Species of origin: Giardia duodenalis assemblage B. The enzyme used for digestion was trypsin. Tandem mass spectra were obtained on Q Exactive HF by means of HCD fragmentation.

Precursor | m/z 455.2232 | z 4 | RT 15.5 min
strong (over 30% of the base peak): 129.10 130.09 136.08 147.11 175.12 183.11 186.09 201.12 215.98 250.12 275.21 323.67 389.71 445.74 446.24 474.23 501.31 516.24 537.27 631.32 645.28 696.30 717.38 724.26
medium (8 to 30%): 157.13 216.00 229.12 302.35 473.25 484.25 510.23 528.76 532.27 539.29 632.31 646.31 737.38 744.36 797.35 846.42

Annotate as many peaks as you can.
147.11 (y1), 275.21 (y2), 501.31 (y4), 717.38 (y6), 846.42 (y7), 473.25 (y8(2+)), 516.24 (b4), 645.28 (b5), 744.36 (b6), 129.10 (y1-18), 130.09 (y1-17), 528.76 (y9-18(2+))

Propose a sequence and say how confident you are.
* TREEEVEVESEPEKK	0.99

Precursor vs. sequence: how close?
Calc. m/z 455.2245, error -2.9 ppm.

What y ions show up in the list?
y1, y2, y4, y6, y7 and y8.

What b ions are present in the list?
b4, b5 and b6.

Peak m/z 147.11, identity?
The ion y1 accounts for m/z 147.11: the last residue (K), charge 1+.